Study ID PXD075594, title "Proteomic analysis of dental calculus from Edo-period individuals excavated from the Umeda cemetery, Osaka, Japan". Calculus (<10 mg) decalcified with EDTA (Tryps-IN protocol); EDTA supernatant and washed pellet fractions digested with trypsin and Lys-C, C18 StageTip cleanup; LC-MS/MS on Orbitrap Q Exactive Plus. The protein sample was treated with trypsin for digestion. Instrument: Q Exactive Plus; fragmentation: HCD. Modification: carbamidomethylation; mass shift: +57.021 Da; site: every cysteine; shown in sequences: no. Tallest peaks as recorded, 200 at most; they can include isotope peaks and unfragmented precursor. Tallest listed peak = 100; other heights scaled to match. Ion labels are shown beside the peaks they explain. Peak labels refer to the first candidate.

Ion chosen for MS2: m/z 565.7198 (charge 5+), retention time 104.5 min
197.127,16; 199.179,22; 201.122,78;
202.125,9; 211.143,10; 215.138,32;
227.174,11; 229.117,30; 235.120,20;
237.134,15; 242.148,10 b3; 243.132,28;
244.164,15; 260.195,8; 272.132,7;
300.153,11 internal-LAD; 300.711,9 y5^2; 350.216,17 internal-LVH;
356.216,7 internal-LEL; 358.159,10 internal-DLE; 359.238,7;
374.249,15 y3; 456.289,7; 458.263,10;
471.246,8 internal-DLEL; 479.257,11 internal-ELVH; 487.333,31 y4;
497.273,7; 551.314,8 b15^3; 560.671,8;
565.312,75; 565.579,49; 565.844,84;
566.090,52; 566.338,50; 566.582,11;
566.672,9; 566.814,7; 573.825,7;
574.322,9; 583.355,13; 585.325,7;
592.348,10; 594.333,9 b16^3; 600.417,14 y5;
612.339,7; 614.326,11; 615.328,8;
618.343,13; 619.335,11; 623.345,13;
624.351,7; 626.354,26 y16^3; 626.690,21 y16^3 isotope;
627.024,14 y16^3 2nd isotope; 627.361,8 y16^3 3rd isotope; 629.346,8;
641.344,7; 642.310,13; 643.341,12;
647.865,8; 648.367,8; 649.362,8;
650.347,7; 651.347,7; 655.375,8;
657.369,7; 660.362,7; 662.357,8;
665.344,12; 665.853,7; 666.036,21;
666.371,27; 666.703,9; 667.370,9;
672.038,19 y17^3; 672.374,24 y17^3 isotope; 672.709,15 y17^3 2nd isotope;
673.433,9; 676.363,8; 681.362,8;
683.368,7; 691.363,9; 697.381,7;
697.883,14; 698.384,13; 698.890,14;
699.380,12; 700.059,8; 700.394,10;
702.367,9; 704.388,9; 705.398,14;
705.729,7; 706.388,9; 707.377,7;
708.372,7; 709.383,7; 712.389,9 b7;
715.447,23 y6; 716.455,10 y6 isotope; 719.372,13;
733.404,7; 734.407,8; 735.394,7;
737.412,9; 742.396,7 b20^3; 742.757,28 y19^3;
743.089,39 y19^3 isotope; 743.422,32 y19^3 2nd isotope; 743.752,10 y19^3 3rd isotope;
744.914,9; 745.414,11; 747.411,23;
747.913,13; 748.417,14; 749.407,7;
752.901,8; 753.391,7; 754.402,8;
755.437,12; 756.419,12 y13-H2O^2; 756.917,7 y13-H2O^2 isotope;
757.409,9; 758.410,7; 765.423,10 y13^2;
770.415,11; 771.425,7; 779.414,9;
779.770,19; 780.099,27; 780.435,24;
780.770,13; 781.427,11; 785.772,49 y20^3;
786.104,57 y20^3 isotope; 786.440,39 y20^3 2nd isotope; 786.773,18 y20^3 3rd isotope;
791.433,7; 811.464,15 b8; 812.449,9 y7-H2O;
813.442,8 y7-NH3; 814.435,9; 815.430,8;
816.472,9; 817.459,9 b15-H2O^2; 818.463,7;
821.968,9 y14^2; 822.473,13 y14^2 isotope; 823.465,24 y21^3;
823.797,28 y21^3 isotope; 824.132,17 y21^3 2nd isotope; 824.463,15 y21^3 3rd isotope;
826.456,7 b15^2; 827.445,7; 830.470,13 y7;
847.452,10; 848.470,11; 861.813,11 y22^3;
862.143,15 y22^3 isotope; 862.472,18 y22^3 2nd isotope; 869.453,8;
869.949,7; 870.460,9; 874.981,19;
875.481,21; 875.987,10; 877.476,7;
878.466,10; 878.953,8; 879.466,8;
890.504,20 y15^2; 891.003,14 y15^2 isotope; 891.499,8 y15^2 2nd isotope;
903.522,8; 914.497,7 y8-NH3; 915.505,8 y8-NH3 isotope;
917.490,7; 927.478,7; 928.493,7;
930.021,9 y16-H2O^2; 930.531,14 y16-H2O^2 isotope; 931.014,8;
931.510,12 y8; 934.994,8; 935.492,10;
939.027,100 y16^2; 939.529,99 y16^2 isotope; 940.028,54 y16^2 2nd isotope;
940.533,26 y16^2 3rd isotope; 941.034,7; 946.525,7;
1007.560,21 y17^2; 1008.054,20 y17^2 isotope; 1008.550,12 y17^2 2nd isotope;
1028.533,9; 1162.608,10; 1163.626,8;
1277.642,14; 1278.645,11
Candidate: GLADLELVHPHLSRLELTN[Deamidated]DILARK (0.98)
Chemical formula: C125H210N36O38; Error: +0.7 ppm; Bond coverage: 18 of 24; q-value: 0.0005; Order not shown by the fragments: G1-A3, S13-L15, A23-K25